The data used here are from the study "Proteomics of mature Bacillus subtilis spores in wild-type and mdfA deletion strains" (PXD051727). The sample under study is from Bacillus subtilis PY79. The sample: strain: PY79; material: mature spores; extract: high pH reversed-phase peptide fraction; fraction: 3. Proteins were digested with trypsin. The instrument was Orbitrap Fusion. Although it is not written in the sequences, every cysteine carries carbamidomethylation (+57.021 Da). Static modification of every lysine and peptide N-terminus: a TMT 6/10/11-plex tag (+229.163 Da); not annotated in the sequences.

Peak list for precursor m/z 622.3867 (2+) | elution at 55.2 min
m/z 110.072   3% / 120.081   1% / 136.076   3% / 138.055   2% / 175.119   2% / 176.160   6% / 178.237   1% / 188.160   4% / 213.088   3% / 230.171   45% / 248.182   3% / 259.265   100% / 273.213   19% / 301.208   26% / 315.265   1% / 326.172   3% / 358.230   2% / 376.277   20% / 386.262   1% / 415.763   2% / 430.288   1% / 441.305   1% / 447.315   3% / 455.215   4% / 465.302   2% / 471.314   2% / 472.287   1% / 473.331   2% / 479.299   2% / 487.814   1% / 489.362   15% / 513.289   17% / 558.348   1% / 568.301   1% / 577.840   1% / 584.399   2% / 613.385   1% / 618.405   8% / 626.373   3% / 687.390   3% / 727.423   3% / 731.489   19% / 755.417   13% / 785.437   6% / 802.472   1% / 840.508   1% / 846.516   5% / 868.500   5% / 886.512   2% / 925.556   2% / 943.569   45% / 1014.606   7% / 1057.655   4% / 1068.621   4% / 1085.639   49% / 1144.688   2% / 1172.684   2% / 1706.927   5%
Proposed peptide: APDLELK [99%]
Modified residues: only the fixed ones; Chemical formula: C51[13C]8H100N10[15N]2O16; Monoisotopic mass: 1242.7589 Da; Explained intensity: 51%; Protein: Peroxiredoxin Bcp (ygaF, Q796Y8); Residues: 9-15; Order not shown by the fragments: none
What each peak is: 376.277 y1; 489.362 y2; 618.405 y3; 731.489 y4; 846.516 y5; 943.569 y6; 472.287 y6++; 301.208 b1; 513.289 b3; 626.373 b4; 755.417 b5; 868.500 b6; 925.556 y6-H2O; 273.213 a1; 727.423 a5; 840.508 a6; 613.385 precursor-H2O++; 326.172 PDL internal; 455.215 PDLE internal; 568.301 PDLEL internal; 230.171 whole tag